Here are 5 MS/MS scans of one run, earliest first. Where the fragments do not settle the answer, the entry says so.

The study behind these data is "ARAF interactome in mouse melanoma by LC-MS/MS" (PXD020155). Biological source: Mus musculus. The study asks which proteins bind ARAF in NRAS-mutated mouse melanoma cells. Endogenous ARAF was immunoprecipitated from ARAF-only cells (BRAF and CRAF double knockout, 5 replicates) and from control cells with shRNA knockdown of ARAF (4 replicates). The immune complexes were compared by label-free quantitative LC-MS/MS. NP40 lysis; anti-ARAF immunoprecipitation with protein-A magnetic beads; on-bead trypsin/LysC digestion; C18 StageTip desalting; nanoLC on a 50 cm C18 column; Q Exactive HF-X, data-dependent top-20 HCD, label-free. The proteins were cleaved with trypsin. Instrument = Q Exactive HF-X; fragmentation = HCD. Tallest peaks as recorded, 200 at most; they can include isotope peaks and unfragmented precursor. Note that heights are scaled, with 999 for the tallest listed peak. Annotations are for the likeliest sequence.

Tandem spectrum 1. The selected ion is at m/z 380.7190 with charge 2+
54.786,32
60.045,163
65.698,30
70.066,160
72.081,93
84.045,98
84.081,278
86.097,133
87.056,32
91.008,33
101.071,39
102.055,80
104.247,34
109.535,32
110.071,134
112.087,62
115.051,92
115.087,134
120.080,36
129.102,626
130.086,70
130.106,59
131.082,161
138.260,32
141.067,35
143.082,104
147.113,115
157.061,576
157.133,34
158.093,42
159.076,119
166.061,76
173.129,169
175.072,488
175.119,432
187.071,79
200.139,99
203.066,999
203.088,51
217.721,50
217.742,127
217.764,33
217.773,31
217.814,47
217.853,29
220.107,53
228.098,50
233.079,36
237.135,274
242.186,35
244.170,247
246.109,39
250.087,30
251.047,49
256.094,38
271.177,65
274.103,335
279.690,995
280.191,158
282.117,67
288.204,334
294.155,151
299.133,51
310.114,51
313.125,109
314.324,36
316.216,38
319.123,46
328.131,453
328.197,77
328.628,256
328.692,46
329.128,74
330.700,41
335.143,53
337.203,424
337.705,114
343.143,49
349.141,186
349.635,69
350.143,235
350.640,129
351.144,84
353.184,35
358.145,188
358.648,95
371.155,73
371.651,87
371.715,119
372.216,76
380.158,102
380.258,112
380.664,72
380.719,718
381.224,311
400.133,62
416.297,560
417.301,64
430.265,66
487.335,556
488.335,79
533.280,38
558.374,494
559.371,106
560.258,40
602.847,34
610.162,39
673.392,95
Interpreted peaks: 175.12 (y1), 288.20 (y2), 416.30 (y3), 487.34 (y4), 244.17 (y4 2+), 558.37 (y5), 279.69 (y5 2+), 673.39 (y6), 337.20 (y6 2+), 203.07 (b2), 274.10 (b3), 158.09 (y1-NH3), 271.18 (y2-NH3), 328.20 (y6-H2O 2+), 328.69 (y6-NH3 2+), 256.09 (b3-H2O), 60.05 (a1), 175.07 (a2), 246.11 (a3), 371.72 (precursor-H2O 2+), 380.72 (precursor 2+), 115.09 (int. AA-CO), 143.08 (int. AA), 159.08 (int. DA-CO), 187.07 (int. DA), 200.14 (int. AK), 242.19 (int. KL), 84.08 (K-NH3 immonium), 86.10 (L/I immonium), 112.09 (R-NH3 immonium), 280.19 (y5 2+ 13C), 337.71 (y6 2+ 13C), 372.22 (precursor-H2O 2+ 13C), 381.22 (precursor 2+ 13C), 417.30 (y3 13C), 488.34 (y4 13C)
Matches:
- SDAAKLR	probable
Monoisotopic mass: 759.4239 Da

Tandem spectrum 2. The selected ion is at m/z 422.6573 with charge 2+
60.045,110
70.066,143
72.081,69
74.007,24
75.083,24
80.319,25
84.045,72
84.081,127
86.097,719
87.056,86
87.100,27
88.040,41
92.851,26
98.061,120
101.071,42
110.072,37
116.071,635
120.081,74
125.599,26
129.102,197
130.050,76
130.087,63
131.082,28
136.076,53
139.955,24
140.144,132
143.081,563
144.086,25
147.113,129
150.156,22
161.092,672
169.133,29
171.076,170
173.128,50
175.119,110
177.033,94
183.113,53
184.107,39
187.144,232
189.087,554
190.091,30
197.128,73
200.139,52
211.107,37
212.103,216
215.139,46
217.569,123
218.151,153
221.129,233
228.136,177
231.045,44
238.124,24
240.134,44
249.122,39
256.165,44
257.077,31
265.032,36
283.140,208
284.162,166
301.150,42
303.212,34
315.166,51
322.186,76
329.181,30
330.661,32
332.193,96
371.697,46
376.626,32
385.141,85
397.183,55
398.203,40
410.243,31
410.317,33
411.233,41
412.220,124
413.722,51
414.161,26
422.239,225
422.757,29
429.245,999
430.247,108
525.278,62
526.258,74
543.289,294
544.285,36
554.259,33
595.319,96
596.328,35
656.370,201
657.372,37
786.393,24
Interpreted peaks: no ion series assigned
Matches: no confident match

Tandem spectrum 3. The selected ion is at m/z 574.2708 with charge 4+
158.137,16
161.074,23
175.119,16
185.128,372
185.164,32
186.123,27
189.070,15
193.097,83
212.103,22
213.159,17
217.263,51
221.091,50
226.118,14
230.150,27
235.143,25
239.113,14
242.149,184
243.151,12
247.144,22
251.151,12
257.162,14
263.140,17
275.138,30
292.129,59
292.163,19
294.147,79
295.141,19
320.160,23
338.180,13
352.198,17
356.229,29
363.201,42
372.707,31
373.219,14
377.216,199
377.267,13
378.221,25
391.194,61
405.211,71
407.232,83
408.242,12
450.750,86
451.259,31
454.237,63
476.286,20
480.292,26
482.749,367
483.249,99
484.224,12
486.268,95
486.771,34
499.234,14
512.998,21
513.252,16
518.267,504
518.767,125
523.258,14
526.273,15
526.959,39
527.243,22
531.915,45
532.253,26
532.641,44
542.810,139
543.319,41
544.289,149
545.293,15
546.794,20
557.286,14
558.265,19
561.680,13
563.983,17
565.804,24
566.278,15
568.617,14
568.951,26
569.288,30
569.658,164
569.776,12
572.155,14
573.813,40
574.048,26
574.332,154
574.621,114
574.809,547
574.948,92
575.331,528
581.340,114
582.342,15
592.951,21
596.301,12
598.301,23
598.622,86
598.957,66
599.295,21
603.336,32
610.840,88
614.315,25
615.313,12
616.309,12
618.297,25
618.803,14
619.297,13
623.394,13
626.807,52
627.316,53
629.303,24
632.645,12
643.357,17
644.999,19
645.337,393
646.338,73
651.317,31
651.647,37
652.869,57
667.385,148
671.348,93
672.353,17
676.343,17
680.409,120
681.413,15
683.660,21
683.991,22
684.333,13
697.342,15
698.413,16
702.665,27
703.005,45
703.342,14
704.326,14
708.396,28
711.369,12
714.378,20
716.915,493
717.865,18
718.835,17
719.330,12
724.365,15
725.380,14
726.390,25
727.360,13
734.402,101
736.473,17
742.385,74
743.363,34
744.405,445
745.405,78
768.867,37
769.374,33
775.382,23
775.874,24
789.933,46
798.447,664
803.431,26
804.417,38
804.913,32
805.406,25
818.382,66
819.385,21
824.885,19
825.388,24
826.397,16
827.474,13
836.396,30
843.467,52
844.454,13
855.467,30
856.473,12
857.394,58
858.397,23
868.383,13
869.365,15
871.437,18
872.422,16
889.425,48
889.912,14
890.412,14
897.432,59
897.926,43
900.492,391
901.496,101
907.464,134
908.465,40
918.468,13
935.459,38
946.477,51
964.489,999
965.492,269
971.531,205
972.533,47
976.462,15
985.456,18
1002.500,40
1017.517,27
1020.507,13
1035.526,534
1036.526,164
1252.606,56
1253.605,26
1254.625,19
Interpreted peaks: no ion series assigned
Matches: no confident match

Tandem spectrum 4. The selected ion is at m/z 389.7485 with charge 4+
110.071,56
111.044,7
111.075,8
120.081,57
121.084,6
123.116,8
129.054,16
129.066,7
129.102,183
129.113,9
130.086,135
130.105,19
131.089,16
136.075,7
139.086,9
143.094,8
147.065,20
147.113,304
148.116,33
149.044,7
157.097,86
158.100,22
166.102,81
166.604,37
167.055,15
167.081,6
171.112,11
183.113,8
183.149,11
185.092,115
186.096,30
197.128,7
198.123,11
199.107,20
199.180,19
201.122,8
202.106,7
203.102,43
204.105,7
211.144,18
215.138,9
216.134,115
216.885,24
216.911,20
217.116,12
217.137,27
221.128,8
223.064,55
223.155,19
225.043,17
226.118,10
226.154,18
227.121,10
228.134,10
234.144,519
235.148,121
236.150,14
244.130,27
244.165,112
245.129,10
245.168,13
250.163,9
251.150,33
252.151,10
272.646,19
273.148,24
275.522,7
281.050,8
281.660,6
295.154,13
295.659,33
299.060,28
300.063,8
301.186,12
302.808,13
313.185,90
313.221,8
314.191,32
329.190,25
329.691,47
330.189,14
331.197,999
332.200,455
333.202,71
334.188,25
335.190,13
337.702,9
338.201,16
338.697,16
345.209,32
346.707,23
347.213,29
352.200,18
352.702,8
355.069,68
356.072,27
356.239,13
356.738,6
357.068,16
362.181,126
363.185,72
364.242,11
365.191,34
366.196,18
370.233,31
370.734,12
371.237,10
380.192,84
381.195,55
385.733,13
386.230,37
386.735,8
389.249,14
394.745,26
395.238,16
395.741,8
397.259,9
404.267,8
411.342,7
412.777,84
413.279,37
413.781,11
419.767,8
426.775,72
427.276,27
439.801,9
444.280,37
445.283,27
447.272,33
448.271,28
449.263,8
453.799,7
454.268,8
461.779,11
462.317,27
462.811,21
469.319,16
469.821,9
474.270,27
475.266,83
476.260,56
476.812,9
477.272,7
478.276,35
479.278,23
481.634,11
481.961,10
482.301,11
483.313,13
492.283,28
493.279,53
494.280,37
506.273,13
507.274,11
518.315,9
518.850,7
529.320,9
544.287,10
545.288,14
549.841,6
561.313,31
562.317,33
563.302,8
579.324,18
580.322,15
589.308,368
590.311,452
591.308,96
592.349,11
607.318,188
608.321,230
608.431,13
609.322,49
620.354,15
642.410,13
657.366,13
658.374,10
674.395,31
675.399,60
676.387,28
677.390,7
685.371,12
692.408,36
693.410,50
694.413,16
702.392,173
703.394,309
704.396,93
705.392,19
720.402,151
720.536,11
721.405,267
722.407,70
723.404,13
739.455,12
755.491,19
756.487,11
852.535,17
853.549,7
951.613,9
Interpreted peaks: no ion series assigned
Matches: no reliable match
Part of the spectrum fits: ELHINLIPSK [z=3] - 147.11 (y1), 234.14 (y2), 331.20 (y3), 380.19 (b3), 444.28 (y4), 493.28 (b4), 607.32 (b5), 720.40 (b6)

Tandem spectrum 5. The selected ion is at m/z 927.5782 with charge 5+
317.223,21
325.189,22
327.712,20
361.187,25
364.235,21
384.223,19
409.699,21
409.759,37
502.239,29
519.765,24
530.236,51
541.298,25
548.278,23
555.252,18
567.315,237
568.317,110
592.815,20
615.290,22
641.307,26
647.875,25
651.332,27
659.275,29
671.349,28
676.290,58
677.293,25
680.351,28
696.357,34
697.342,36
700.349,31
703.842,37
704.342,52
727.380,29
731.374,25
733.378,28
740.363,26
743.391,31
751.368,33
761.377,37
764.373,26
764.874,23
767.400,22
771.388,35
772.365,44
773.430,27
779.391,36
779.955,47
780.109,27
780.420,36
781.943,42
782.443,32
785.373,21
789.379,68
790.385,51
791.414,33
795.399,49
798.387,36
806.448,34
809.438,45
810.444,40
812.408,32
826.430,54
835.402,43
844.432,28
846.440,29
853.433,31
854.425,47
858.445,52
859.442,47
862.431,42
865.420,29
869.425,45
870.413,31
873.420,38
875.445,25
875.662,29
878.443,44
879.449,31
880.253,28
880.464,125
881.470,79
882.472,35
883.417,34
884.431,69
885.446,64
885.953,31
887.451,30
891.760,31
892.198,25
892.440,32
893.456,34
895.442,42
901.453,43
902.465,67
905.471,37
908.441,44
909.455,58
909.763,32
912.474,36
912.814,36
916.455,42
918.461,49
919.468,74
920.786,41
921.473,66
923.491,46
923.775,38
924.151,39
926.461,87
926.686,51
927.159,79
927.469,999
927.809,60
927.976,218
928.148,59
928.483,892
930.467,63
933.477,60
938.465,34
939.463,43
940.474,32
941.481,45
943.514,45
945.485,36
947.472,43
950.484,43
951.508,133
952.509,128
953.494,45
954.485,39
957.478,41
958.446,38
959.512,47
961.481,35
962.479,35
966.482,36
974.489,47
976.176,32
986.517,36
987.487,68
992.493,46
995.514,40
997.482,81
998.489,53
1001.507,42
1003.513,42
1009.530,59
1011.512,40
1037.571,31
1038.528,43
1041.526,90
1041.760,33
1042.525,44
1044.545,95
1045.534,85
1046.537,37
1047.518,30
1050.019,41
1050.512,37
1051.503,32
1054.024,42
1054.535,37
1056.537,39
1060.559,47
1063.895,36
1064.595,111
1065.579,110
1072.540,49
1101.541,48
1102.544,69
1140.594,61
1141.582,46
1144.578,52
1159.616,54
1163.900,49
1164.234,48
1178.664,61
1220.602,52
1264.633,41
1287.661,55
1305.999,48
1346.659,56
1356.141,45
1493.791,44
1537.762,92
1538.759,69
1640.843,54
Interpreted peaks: no ion series assigned
Matches: unassigned